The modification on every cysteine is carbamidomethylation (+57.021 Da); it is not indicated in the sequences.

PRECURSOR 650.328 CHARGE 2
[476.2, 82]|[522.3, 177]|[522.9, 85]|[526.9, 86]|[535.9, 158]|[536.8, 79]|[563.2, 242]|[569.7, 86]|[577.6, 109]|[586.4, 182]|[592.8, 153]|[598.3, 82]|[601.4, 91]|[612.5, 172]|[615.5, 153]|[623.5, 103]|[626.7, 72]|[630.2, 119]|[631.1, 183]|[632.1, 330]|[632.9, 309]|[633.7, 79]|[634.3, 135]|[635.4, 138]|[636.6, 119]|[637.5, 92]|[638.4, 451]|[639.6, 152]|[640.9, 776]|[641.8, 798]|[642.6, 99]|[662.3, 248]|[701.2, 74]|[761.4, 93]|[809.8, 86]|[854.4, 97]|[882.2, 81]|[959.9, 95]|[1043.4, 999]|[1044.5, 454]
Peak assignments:
  563.2 y4
  662.3 y5
  761.4 y6
  1043.4 y9
  586.4 y10^2+
  638.4 b7
  522.3 b6-NH3 or y9^2+
  641.8 parent-H2O^2+
  1044.5 y9 iso1
First choice: GAQPNAVVQEMR [0.90]
Theoretical neutral mass: 1298.6401 Da
Share of listed intensity explained: 45%
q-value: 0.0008
Source protein: Eukaryotic translation initiation factor 6 (EIF6, A0A8T2RPF2)
Location: 226-237
Taxon: Ceratopteris richardii
Residues whose order the peaks leave open: G1-A2, P4-A6, Q9-R12

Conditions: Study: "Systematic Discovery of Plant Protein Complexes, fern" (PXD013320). Sample origin: Ceratopteris richardii. Enzyme used for proteolysis: trypsin. Run on Orbitrap Fusion. MS2 resolution: low (0.5 m/z tolerance).